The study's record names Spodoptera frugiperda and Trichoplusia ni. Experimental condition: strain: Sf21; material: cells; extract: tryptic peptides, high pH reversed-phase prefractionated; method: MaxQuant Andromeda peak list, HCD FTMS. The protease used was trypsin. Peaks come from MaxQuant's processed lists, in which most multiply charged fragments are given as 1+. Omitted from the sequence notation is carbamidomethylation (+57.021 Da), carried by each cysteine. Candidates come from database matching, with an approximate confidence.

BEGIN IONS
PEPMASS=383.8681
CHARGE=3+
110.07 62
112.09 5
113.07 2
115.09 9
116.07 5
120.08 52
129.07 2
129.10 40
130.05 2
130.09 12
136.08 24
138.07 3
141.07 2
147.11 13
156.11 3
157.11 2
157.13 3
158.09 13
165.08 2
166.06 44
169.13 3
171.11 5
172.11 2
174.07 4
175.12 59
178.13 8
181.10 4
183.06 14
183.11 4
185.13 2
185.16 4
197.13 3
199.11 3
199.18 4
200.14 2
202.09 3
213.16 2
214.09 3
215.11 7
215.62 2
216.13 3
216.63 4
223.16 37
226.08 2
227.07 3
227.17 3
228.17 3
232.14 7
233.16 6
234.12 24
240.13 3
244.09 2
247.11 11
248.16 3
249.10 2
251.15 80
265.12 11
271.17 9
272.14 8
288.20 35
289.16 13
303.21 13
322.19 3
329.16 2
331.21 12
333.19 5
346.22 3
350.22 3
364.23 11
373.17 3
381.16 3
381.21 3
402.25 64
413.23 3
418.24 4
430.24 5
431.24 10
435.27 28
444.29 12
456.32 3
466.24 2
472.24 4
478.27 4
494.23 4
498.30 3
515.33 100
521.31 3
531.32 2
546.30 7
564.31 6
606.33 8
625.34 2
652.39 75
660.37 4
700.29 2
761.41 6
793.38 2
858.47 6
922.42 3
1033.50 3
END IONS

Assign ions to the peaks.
{"175.12": "y1 +R", "288.20": "y2 +I", "435.27": "y3 +F", "564.31": "y4 +E", "793.38": "y6 +DN", "922.42": "y7 +E", "228.17": "b2 +VK", "472.24": "b4 +ED", "157.11": "y1-H2O", "158.09": "y1-NH3", "271.17": "y2-NH3", "418.24": "y3-NH3", "546.30": "y4-H2O", "1033.50": "y8-NH3", "373.17": "int KED", "112.09": "imm(R-NH3)", "120.08": "imm(F)"}

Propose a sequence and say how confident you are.
#1 VKEDNEFIR 99%

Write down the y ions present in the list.
y1, y2, y3, y4, y6 and y7.